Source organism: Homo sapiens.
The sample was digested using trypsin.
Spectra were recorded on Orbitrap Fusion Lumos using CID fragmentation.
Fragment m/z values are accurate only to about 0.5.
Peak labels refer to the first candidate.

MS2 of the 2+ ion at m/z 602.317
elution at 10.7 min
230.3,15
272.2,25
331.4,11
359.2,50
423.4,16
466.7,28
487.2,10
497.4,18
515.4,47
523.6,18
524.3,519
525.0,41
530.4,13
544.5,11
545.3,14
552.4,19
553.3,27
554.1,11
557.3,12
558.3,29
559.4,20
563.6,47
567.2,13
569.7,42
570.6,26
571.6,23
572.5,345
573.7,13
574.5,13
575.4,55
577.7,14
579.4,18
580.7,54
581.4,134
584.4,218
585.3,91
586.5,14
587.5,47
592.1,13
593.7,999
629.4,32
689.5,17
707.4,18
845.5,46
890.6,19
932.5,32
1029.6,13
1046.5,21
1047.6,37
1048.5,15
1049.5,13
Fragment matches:
* 272.2 = y2+
* 515.4 = y4+
* 629.4 = y5+
* 845.5 = y7+
* 359.2 = b1+
* 575.4 = b3+
* 932.5 = b6+
* 1029.6 = b7+
* 558.3 = b3-NH3+
* 593.7 = prec-H2O++
Top candidate: (tmt)-ESENSRPR
Conf.: very high, 99%
Formula: C45[13C]4H83N16[15N]O18; Share of listed intensity explained: 39%; Bonds covered: 5 of 7; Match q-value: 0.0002; Protein match: Arginine-glutamic acid dipeptide repeats protein (RERE, Q9P2R6); Organism: Homo sapiens; Measured neutral mass: 1202.619 Da